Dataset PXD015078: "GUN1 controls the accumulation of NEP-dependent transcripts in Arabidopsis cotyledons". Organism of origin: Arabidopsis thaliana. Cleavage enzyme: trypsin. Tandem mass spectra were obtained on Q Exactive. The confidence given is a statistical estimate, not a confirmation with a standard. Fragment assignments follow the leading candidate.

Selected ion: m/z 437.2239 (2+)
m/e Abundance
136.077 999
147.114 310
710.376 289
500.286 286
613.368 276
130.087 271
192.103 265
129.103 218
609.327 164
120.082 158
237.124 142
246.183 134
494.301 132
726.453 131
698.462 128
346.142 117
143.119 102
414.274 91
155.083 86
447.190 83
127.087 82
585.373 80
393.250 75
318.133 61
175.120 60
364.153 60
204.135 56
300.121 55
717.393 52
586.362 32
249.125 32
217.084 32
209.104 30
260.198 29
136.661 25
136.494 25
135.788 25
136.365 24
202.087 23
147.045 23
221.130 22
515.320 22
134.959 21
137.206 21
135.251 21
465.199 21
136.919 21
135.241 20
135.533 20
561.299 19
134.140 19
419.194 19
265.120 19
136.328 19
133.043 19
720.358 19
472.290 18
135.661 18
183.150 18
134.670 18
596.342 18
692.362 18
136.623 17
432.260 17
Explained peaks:
- y1, 147.114
- y2, 246.183
- y3, 393.250
- y4, 494.301
- y5, 609.327
- y6, 710.376
- b2, 265.120
- y1-H2O, 129.103
- y1-NH3, 130.087
- y6-H2O, 692.362
- a2, 237.124
- internal TD, 217.084
- internal TF-CO, 221.130
- internal TF, 249.125
- internal TDT-H2O, 300.121
- internal TDT, 318.133
- internal DTF-H2O, 346.142
- internal DTF, 364.153
- internal TDTF, 465.199
- F immonium, 120.082
- Y immonium, 136.077
Proposed peptide: YTDTFVK
ID confidence: very strong, 99%
Elemental formula: C41H60N8O13
Matched intensity: 58%
Precursor neutral mass: 872.433 Da
Stretches of unproven order: none